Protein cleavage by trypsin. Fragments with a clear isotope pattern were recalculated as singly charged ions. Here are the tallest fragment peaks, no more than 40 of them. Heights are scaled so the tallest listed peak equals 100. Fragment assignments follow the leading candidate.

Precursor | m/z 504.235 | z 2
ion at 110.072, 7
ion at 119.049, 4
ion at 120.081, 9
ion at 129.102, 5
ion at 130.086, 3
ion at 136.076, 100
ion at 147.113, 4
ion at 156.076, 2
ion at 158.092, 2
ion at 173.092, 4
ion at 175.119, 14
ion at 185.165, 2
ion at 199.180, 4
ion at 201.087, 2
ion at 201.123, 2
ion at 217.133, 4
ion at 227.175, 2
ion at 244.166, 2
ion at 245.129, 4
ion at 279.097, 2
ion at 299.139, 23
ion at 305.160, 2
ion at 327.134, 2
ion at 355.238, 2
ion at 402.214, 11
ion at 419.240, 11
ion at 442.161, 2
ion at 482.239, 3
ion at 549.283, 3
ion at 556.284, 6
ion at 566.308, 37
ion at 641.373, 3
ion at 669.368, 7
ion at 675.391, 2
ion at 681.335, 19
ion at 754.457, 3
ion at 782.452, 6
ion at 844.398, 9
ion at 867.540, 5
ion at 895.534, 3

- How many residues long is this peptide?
  7 residues.

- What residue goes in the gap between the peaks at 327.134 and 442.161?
  Difference 115.027, in line with aspartate (D) (residue mass 115.027).

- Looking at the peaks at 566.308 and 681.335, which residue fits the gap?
  The observed gap, 115.027, agrees with the residue mass of aspartate (D), 115.027.

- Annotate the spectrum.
  immonium F (120.081), immonium Y (136.076), y1-NH3+ (158.092), y1+ (175.119), int. FP-CO (217.133), int. FP (245.129), int. YD (279.097), a2+ (299.139), y2-NH3+ (305.160), b2+ (327.134), y3-NH3+ (402.214), y3+ (419.240), b3+ (442.161), y4-NH3+ (549.283), y4+ (566.308), y5+ (681.335), y6+ (844.398)

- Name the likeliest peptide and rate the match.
  YYDFPFR
Assignment confidence: near certain, 99%